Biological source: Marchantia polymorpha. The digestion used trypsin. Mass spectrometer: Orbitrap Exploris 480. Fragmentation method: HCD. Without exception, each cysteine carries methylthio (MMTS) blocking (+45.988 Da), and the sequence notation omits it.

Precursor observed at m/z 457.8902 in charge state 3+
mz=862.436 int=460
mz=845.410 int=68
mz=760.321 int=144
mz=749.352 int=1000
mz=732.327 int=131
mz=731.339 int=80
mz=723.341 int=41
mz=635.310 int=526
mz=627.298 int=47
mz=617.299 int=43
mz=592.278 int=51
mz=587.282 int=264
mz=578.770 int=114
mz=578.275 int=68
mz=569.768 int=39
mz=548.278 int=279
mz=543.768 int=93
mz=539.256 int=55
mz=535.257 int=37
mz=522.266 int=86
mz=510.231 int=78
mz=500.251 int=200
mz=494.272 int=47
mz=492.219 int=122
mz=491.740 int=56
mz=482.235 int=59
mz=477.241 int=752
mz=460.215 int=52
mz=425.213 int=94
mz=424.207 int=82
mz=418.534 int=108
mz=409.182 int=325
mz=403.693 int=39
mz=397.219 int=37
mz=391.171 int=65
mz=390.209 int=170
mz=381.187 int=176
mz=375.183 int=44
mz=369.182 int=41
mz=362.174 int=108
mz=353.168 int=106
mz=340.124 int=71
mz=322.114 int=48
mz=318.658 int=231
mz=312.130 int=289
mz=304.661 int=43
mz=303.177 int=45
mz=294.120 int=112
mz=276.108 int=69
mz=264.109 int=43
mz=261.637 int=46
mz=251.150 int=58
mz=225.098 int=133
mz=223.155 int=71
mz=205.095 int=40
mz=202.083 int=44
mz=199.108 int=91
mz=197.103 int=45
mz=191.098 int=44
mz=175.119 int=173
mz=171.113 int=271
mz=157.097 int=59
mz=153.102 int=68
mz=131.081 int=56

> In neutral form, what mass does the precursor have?
1370.649 Da, found by subtracting 1.00728 from the m/z and multiplying the difference by 3.

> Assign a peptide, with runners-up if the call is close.
TPSSHINSASSQR
Probability correct: 0.99

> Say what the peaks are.
- a2, 171.113
- y1, 175.119
- int. SH-CO, 197.103
- b2, 199.108
- int. NS, 202.083
- int. HI-CO, 223.155
- int. SH, 225.098
- int. HI, 251.150
- int. SSH-H2O, 294.120
- y2, 303.177
- int. SSH, 312.130
- b7 2+, 369.182
- y7 2+, 375.183
- y3, 390.209
- b8-H2O 2+, 403.693
- int. PSSH, 409.182
- y12 3+, 424.207
- int. SSHI, 425.213
- y4-NH3, 460.215
- y4, 477.241
- a5, 482.235
- b5-H2O, 492.219
- y9 2+, 500.251
- b5, 510.231
- int. PSSHI, 522.266
- y10 2+, 543.768
- y5, 548.278
- y11-H2O 2+, 578.275
- y11-NH3 2+, 578.770
- y11 2+, 587.282
- y6-H2O, 617.299
- y12-NH3 2+, 627.298
- y6, 635.310
- y7-H2O, 731.339
- y7-NH3, 732.327
- y7, 749.352
- y8-NH3, 845.410
- y8, 862.436